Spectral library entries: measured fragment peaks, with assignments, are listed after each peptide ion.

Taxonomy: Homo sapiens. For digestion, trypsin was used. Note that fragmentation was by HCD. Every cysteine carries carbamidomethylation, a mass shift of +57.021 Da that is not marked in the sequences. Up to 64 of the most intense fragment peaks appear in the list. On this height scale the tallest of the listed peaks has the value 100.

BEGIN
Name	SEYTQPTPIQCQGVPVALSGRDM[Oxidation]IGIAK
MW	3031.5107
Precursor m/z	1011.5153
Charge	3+
217.082 (rel. int. 27) (b2)
230.114 (rel. int. 3) (internal-TQ)
237.124 (rel. int. 3) (internal-YT-28)
247.108 (rel. int. 8) (internal-YT-18)
265.118 (rel. int. 12) (internal-YT)
339.203 (rel. int. 7) (internal-PIQ)
375.165 (rel. int. 9) (internal-YTQ-18)
380.146 (rel. int. 24) (b3)
388.255 (rel. int. 3) (y4)
393.178 (rel. int. 11) (internal-YTQ)
445.178 (rel. int. 3)
463.183 (rel. int. 20) (b4-18)
480.210 (rel. int. 6)
481.192 (rel. int. 22) (b4)
498.219 (rel. int. 6)
537.304 (rel. int. 3) (internal-PTPIQ)
573.239 (rel. int. 8)
591.241 (rel. int. 19) (b5-18)
609.250 (rel. int. 11) (b5)
648.373 (rel. int. 6) (y6)
690.407 (rel. int. 6) (y14-64(2+))
721.729 (rel. int. 3)
722.404 (rel. int. 16) (y14(2+))
742.729 (rel. int. 10)
755.389 (rel. int. 3)
783.387 (rel. int. 10)
800.948 (rel. int. 3)
808.765 (rel. int. 12)
845.447 (rel. int. 3)
944.492 (rel. int. 11) (y18(2+))
944.992 (rel. int. 15) (y18(2+) 13C)
953.497 (rel. int. 3)
968.479 (rel. int. 3)
976.519 (rel. int. 7) (y9)
981.478 (rel. int. 13)
1000.521 (rel. int. 7)
1008.519 (rel. int. 11) (y19(2+))
1017.495 (rel. int. 5) (b9)
1063.555 (rel. int. 9) (y10)
1081.601 (rel. int. 19)
1113.590 (rel. int. 36) (y21(2+))
1114.095 (rel. int. 57) (y21(2+) 13C)
1164.112 (rel. int. 7) (y22(2+))
1169.616 (rel. int. 6)
1171.592 (rel. int. 3)
1172.145 (rel. int. 3)
1177.632 (rel. int. 5)
1180.641 (rel. int. 36) (y23-64(2+))
1203.643 (rel. int. 7) (y23-18(2+))
1204.135 (rel. int. 16) (y23-17(2+))
1212.647 (rel. int. 100) (y23(2+))
1214.614 (rel. int. 17)
1236.659 (rel. int. 5)
1247.672 (rel. int. 7) (y12)
1268.165 (rel. int. 10) (y24-17(2+))
1327.192 (rel. int. 3) (y25(2+))
1327.697 (rel. int. 6) (y25(2+) 13C)
1379.800 (rel. int. 15) (y14-64)
1443.798 (rel. int. 33) (y14)
1444.797 (rel. int. 36) (y14 13C)
1505.680 (rel. int. 6)
1599.863 (rel. int. 6)
1776.903 (rel. int. 5)
1777.936 (rel. int. 3)
END
Estimated probability: 99%

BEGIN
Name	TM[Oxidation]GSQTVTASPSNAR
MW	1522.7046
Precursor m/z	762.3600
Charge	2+
119.107 (rel. int. 3)
129.104 (rel. int. 3)
150.056 (rel. int. 3)
154.376 (rel. int. 2)
157.099 (rel. int. 6)
175.120 (rel. int. 6) (y1)
185.093 (rel. int. 4) (b2-64)
205.927 (rel. int. 3)
214.054 (rel. int. 17)
248.210 (rel. int. 3)
249.092 (rel. int. 21) (b2)
277.997 (rel. int. 3)
306.117 (rel. int. 4) (b3)
313.027 (rel. int. 4)
357.179 (rel. int. 4) (internal-TASP)
362.903 (rel. int. 6)
393.145 (rel. int. 5) (b4)
420.513 (rel. int. 4)
431.241 (rel. int. 6)
433.829 (rel. int. 4)
503.197 (rel. int. 6) (b5-18)
521.207 (rel. int. 9) (b5)
542.262 (rel. int. 6)
543.282 (rel. int. 5)
544.287 (rel. int. 45) (y5)
565.294 (rel. int. 6)
584.313 (rel. int. 8)
596.317 (rel. int. 5)
631.321 (rel. int. 51) (y6)
685.300 (rel. int. 5)
699.355 (rel. int. 5)
702.358 (rel. int. 41) (y7)
730.366 (rel. int. 5) (parent-64(2+))
740.375 (rel. int. 100)
753.362 (rel. int. 17) (parent-18(2+))
753.877 (rel. int. 6)
784.421 (rel. int. 22)
785.412 (rel. int. 7)
803.409 (rel. int. 100) (y8)
902.478 (rel. int. 39) (y9)
910.487 (rel. int. 21)
1003.525 (rel. int. 45) (y10)
1004.509 (rel. int. 26)
1039.521 (rel. int. 7)
1131.581 (rel. int. 21) (y11)
1275.635 (rel. int. 44) (y13)
1276.620 (rel. int. 34)
1443.213 (rel. int. 6)
END
Estimated probability: 90%

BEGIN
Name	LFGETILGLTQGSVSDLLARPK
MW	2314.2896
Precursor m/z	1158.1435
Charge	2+
120.081 (rel. int. 11) (imm. F)
129.102 (rel. int. 7) (y1-18)
175.119 (rel. int. 8)
227.175 (rel. int. 7) (internal-IL)
233.164 (rel. int. 10) (a2)
244.164 (rel. int. 9) (y2)
261.159 (rel. int. 10) (b2)
288.118 (rel. int. 10) (internal-GET)
334.139 (rel. int. 11) (internal-FGE)
383.192 (rel. int. 9)
400.266 (rel. int. 11) (y3)
401.208 (rel. int. 7)
417.174 (rel. int. 9)
447.219 (rel. int. 8) (b4)
471.303 (rel. int. 14) (y4)
503.252 (rel. int. 8)
514.292 (rel. int. 10)
515.288 (rel. int. 8)
520.276 (rel. int. 8) (a5)
530.263 (rel. int. 18) (b5-18)
548.268 (rel. int. 17) (b5)
584.387 (rel. int. 12) (y5)
598.321 (rel. int. 12)
616.340 (rel. int. 10)
633.360 (rel. int. 13) (a6)
643.346 (rel. int. 29) (b6-18)
661.356 (rel. int. 24) (b6)
697.471 (rel. int. 36) (y6)
700.367 (rel. int. 8)
732.433 (rel. int. 7)
756.432 (rel. int. 11) (b7-18)
774.435 (rel. int. 7) (b7)
781.926 (rel. int. 8)
783.383 (rel. int. 8)
795.405 (rel. int. 8)
813.454 (rel. int. 13) (b8-18)
827.978 (rel. int. 8) (y16(2+))
831.464 (rel. int. 10) (b8)
865.779 (rel. int. 7)
866.119 (rel. int. 10)
866.462 (rel. int. 8)
869.481 (rel. int. 12)
896.471 (rel. int. 9)
899.530 (rel. int. 25) (y8)
900.546 (rel. int. 8)
935.552 (rel. int. 8)
998.596 (rel. int. 9) (y9)
1015.526 (rel. int. 72)
1028.576 (rel. int. 12)
1085.627 (rel. int. 15) (y10)
1086.648 (rel. int. 8)
1124.583 (rel. int. 7)
1142.651 (rel. int. 48) (y11)
1149.141 (rel. int. 8) (parent-18(2+))
1253.678 (rel. int. 10) (y12-17)
1270.711 (rel. int. 34) (y12)
1298.693 (rel. int. 18)
1299.178 (rel. int. 13)
1371.756 (rel. int. 77) (y13)
1484.839 (rel. int. 22) (y14)
1524.845 (rel. int. 10) (y15-17)
1541.862 (rel. int. 100) (y15)
1654.946 (rel. int. 50) (y16)
1768.031 (rel. int. 8) (y17)
END
Estimated probability: 99%